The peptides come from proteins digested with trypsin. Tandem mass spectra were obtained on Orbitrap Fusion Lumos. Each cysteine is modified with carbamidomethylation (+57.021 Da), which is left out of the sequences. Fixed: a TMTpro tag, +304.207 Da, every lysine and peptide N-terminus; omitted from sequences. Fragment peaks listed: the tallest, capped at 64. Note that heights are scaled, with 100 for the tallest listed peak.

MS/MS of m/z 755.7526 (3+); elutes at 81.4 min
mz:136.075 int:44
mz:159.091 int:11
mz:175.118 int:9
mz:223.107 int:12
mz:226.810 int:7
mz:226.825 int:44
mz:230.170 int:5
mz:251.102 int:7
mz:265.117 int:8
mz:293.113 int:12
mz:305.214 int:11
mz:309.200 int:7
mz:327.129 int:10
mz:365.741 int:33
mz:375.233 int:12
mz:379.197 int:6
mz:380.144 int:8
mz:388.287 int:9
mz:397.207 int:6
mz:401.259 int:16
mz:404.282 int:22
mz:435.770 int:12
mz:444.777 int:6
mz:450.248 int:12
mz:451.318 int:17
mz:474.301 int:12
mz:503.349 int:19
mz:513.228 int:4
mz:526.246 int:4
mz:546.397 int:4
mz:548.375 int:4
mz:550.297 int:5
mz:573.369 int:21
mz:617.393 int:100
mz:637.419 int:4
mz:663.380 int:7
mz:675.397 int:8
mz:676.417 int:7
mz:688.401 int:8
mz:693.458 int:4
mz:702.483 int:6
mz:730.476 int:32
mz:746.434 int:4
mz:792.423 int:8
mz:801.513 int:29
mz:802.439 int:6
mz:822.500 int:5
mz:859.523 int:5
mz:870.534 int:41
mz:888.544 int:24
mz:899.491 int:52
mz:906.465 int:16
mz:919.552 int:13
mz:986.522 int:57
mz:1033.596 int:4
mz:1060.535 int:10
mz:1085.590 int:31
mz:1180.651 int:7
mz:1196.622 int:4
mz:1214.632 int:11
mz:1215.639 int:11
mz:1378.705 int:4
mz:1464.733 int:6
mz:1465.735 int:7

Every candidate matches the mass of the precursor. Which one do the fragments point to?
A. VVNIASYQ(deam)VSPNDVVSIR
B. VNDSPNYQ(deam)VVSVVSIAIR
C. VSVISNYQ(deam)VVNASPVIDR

Option: A; peptide: VVNIASYQ(deam)VSPNDVVSIR.

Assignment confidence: 0.99
What each peak is:
mz,ion
617.393,b3
986.522,y9
899.491,y8
136.075,Imm-Y
870.534,b6-H2O
730.476,b4
1085.590,y10
801.513,b5
888.544,b6
404.282,b1
573.369,y5
503.349,b2
375.233,y3
474.301,y4
293.113,int YQ(deam)
223.107,int SY-CO
450.248,y8²⁺
1215.639,y11 isotope
1214.632,y11
305.214,tag ion
327.129,int PND
175.118,y1
265.117,int YQ(deam)-CO
688.401,y6
380.144,int SYQ(deam)
1180.651,b8
1465.735,y13 isotope
251.102,int SY
1464.733,y13
702.483,a4
802.439,y7
1196.622,y11-H2O
1033.596,b7-H2O